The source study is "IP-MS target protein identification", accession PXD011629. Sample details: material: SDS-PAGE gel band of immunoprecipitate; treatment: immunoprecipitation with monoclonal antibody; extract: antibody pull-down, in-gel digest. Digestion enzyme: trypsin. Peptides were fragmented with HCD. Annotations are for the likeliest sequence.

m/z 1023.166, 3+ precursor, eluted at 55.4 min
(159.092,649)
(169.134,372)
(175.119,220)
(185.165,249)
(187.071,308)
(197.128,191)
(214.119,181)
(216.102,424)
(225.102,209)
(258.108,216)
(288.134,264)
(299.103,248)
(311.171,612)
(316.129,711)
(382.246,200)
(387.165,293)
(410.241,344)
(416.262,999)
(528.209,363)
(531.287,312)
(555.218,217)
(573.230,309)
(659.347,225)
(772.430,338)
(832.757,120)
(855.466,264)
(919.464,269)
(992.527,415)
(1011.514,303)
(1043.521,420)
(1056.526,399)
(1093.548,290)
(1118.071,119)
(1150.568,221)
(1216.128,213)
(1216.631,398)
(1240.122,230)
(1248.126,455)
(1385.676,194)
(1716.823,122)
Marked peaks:
y1: 175.119
y4: 416.262
y5: 531.287
y6: 659.347
y7: 772.430
y8: 919.464
y9: 1056.526
y12: 1385.676
y15: 1716.823
y19++: 1043.521
y23++: 1248.126
b2: 316.129
b3: 387.165
b5: 573.230
y8-CH4SO: 855.466
y9-CH4SO: 992.527
y19-CH4SO++: 1011.514
y23-CH4SO++: 1216.128
b5-H2O: 555.218
a2: 288.134
internal PV-CO: 169.134
internal GE: 187.071
internal PV: 197.128
internal VN: 214.119
internal EAG: 258.108
internal PVN: 311.171
internal PVNV: 410.241
Imm-W: 159.092
y23-CH4SO++ isotope: 1216.631
Leading candidate: WEAGEPVNVGAQLTTETEVHM[Oxidation]LQDGIAR
Confidence: 0.90
Modifications: oxidation on M21; Explained intensity: 79%; From protein: Ribosomal oxygenase 1 (RIOX1, Q9H6W3); Residues: 530-557; Precursor neutral mass: 3066.476 Da; Residues the ladder does not order: W1-E2, G4-E5, P6-V9, G10-L13, T14-E16, T17-V19, G25-A27